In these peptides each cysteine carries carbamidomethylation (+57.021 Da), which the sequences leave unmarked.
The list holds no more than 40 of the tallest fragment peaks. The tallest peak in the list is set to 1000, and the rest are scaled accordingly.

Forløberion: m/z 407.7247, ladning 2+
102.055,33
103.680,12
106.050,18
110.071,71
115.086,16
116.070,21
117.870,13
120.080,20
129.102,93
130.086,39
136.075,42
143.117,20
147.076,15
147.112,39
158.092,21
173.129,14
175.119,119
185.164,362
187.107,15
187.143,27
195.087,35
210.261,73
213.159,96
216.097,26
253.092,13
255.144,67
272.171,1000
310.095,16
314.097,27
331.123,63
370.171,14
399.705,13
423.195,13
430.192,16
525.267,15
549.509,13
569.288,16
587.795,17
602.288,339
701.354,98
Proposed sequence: IVSQDPR (0.85)
Formula: C34H59N11O12
Error: +0.5 ppm
Explained intensity: 76%
Measured neutral mass: 813.435 Da
Explained peaks: 158.092 y1-NH3, 175.119 y1, 185.164 a2, 187.107 int VS, 213.159 b2, 216.097 int SQ, 255.144 y2-NH3, 272.171 y2, 331.123 int SQD, 370.171 y3-NH3, 430.192 int VSQD, 525.267 b5-H2O, 602.288 y5, 701.354 y6

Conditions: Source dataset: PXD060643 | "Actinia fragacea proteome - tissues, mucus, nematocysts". The origin of the sample is Actinia fragacea. Sample conditions: material: nematocysts; extract: SDT buffer protein extract, trypsin digest. Cleavage enzyme: trypsin. The mass spectrometer was Q Exactive HF.